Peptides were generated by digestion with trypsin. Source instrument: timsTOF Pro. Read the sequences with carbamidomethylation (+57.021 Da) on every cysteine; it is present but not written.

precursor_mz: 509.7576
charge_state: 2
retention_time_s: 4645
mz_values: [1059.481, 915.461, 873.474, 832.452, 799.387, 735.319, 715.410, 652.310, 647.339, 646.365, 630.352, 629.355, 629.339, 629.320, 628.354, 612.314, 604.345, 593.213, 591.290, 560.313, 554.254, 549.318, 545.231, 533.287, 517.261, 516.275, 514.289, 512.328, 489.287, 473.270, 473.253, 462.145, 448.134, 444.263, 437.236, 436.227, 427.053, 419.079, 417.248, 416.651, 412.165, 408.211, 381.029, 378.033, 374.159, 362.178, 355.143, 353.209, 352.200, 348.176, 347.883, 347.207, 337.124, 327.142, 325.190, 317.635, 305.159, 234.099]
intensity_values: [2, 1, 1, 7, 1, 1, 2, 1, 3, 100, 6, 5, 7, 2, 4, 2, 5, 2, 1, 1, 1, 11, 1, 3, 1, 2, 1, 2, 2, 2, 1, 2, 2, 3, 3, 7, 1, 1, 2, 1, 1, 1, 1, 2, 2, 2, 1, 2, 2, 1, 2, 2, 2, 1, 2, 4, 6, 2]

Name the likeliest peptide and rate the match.
DAWPLGGFR
Reliability: 99%
Close rivals: none close

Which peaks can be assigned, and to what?
  436.227 y4
  549.318 y5
  646.365 y6
  832.452 y7
  305.159 y2-17
  362.178 y3-17
  629.339 y6-17
  408.211 y7-17^2+
  355.143 b3-18

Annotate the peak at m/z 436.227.
The ion observed at m/z 436.227 is y4. It represents the last 4 residues (GGFR), charge 1+.

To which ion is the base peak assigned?
mz=646.365; ion=y6; description=the last 6 residues (PLGGFR), charge 1+

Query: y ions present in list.
y4, y5, y6 and y7.